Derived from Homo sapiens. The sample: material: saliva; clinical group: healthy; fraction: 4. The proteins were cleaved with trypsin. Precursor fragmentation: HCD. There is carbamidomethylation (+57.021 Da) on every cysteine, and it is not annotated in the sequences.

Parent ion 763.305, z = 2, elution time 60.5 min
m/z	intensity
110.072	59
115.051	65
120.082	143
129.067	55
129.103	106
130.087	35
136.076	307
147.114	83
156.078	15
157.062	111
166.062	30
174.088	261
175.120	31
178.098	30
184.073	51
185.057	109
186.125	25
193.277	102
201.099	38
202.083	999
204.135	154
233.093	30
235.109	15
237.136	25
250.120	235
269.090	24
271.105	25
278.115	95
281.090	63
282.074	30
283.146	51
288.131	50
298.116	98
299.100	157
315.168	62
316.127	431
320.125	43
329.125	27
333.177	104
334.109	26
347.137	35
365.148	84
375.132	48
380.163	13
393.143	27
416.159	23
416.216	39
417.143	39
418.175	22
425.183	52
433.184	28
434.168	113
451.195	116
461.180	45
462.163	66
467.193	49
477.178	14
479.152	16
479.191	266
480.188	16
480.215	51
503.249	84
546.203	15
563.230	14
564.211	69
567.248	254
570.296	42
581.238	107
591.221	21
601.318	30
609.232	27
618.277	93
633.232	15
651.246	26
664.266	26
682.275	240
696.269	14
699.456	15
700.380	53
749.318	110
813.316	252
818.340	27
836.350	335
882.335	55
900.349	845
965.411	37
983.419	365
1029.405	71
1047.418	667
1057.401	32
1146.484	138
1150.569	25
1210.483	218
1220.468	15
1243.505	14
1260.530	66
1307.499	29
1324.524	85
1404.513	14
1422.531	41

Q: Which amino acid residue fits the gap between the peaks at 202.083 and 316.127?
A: The step is 114.044; asparagine (N) has residue mass 114.043 and matches it.

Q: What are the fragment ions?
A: 120.08 -> imm F; 129.10 -> y1-H2O+; 130.09 -> y1-NH3+; 136.08 -> imm Y; 147.11 -> y1+; 174.09 -> a2+; 184.07 -> b2-H2O+; 185.06 -> b2-NH3+; 186.13 -> y2-H2O+; 202.08 -> b2+; 204.14 -> y2+; 235.11 -> int FS; 250.12 -> int NY-CO; 278.12 -> int NY; 288.13 -> a3+; 298.12 -> b3-H2O+; 299.10 -> b3-NH3+; 315.17 -> y3-H2O+; 316.13 -> b3+; 333.18 -> y3+; 334.11 -> int SMD; 347.14 -> int SNY-H2O; 365.15 -> int SNY; 416.22 -> y4-CH4SO+; 425.18 -> int NYF; 451.20 -> a4+; 461.18 -> b4-H2O+; 462.16 -> b4-NH3+; 479.19 -> b4+; 480.22 -> y4+; 503.25 -> y5-CH4SO+; 567.25 -> y5+; 609.23 -> b5-NH3+; 618.28 -> y6-CH4SO+; 664.27 -> y6-H2O+; 682.28 -> y6+; 696.27 -> b6-NH3+; 749.32 -> y7-CH4SO+; 813.32 -> y7+; 836.35 -> y8-CH4SO+; 882.34 -> y8-H2O+; 900.35 -> y8+; 983.42 -> y9-CH4SO+; 1029.41 -> y9-H2O+; 1047.42 -> y9+; 1146.48 -> y10-CH4SO+; 1210.48 -> y10+; 1260.53 -> y11-CH4SO+; 1307.50 -> y11-NH3+; 1324.52 -> y11+

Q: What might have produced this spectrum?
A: NSNYFSMDSM[Oxidation]EGK - confident, 99%

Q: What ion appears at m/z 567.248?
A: m/z 567.248 is due to y5+, that is, the last 5 residues (SMEGK), charge 1+.